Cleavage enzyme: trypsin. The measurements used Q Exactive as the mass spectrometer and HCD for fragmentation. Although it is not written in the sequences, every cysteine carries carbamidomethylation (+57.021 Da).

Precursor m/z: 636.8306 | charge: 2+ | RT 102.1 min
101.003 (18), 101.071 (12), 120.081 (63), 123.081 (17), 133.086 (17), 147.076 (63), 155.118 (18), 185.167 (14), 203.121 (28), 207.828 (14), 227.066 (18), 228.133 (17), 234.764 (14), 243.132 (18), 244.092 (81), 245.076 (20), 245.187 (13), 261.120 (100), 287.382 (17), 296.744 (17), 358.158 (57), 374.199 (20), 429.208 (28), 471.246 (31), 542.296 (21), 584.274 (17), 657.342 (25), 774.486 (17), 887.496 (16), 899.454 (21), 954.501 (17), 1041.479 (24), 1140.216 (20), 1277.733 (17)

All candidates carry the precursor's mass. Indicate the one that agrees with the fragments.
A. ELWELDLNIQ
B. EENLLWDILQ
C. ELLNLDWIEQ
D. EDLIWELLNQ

Result: D, EDLIWELLNQ.

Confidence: almost certain
Assignments: 101.071 Imm-Q, 147.076 y_1, 227.066 b_2-H2O, 228.133 int. LN, 243.132 int. EL, 244.092 y_2-NH3, 245.076 b_2, 261.120 y_2, 358.158 b_3, 374.199 y_3, 471.246 b_4, 542.296 int. LIWE, 899.454 b_7